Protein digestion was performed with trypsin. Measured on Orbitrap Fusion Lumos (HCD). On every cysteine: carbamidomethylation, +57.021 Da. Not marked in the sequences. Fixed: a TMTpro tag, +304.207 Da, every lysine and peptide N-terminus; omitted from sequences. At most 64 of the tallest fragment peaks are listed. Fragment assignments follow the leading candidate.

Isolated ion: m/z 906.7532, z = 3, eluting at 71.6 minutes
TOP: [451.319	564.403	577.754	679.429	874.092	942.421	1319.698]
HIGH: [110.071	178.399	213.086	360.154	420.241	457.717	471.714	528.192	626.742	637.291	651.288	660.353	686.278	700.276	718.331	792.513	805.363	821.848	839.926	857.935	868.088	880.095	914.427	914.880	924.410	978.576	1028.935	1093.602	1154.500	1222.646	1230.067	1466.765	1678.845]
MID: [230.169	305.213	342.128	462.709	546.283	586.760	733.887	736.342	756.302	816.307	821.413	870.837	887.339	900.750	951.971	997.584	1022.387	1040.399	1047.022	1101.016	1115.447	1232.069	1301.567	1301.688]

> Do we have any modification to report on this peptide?
Yes. Mods: phosphorylation on S3.

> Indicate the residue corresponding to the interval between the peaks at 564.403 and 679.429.
A residue mass of 115.027, that of aspartate (D), matches the observed gap of 115.026.

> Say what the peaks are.
y1 at 451.319, y2 at 564.403, y3 at 679.429, y4 at 792.513, y6 at 978.576, y7 at 1093.602, y8 at 1222.646, y9 at 1319.698, y9^2 at 660.353, y10 at 1466.765, y10^2 at 733.887, y12 at 1678.845, y12^2 at 839.926, y14^2 at 951.971, b1 at 420.241, b5 at 816.307, b7 at 1040.399, b9^2 at 626.742, b10^2 at 700.276, b13^2 at 870.837, y9-18 at 1301.688, y18-98^2 at 1101.016, b3-98 at 546.283, b5-98 at 718.331, b6-98 at 805.363, b7-98 at 942.421, b7-18 at 1022.387, b7-98^2 at 471.714, b9-98 at 1154.500, b9-98^2 at 577.754, b10-98 at 1301.567, b10-98^2 at 651.288, b13-98^2 at 821.848, b15-98^2 at 914.880, b17-98^2 at 1028.935, precursor-98^3 at 874.092, precursor-18^3 at 900.750, internal-PD at 213.086, internal-PED at 342.128, internal-PDF at 360.154, internal-PEDAD at 528.192, immonium H at 110.071, whole tag at 305.213

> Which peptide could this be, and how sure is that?
DGS(ph)GDSHPDFPEDADIDLK
Confidence: 0.99

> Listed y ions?
y1, y2, y3, y4, y6, y7, y8, y9, y10, y12 and y14.

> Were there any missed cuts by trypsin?
None were missed.